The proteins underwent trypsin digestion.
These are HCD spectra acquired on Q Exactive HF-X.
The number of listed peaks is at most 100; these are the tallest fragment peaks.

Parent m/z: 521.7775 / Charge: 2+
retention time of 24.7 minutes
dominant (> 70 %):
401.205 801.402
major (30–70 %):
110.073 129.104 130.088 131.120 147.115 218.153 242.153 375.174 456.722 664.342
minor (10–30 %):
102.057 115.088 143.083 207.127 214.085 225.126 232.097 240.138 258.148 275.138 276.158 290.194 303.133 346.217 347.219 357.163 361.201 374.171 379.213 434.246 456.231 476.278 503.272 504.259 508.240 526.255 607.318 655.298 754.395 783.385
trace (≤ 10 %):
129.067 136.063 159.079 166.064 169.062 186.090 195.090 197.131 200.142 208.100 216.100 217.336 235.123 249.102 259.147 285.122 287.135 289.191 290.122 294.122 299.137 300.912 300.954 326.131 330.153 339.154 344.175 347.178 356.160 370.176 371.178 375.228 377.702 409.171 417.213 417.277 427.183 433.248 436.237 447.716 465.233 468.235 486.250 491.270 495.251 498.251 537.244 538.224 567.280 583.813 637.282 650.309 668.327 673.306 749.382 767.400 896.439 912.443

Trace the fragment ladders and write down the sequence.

The precursor, m/z 521.7775 with charge state 2+, has neutral mass 1041.540 Da.

y ladder from the C-terminus, baseline water + proton = 19.018:
y1 147.115: +128.097 = K
y2 276.158: +129.043 = E
y3 375.228: +99.070 = V
y4 476.278: +101.050 = T
y5 607.318: +131.040 = M
y6 664.342: +57.024 = G
y7 801.402: +137.060 = H
Gap between the last y ion and the whole peptide (MH+): 241.15 = tentatively L/I + Q, order unknown

Take a proton (1.007) as the start and read the b series from the N-terminus:
b2 242.153: +241.146 = tentatively L/I + Q, order unknown
b3 379.213: +137.060 = H
b4 436.237: +57.024 = G
b5 567.280: +131.043 = M
b6 668.327: +101.047 = T
b7 767.400: +99.073 = V
b8 896.439: +129.039 = E
The whole peptide (MH+ - H2O) lies 128.10 above the last b ion, matching K

That gives [gap 241.146]HGMTVEK; these steps do not settle the rest.

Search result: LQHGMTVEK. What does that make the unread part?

241.146 Da is LQ, whose residues add up to 241.143.
Calculated mass 1041.528 Da; observed 1041.540 Da.

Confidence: 99%
Annotated peaks: 401.21 y7++ | 801.40 y7 | 147.12 y1 | 664.34 y6 | 129.10 y1-H2O | 110.07 imm(H) | 456.72 y8-NH3++ | 130.09 y1-NH3 | 242.15 b2 | 456.23 y8-H2O++ | 258.15 y2-H2O | 225.13 b2-NH3 | 379.21 b3 | 276.16 y2 | 476.28 y4 | 102.06 imm(E) | 275.14 b5-H2O++ | 783.39 y7-H2O | 607.32 y5 | 361.20 b3-H2O | 912.44 y8-NH3 | 375.23 y3 | 896.44 b8 | 749.38 b7-H2O | 767.40 b7 | 650.31 b6-H2O | 326.13 internal HGM | 195.09 internal HG | 290.12 internal GMT | 427.18 internal HGMT | 668.33 b6 | 465.23 y8++ | 567.28 b5 | 436.24 b4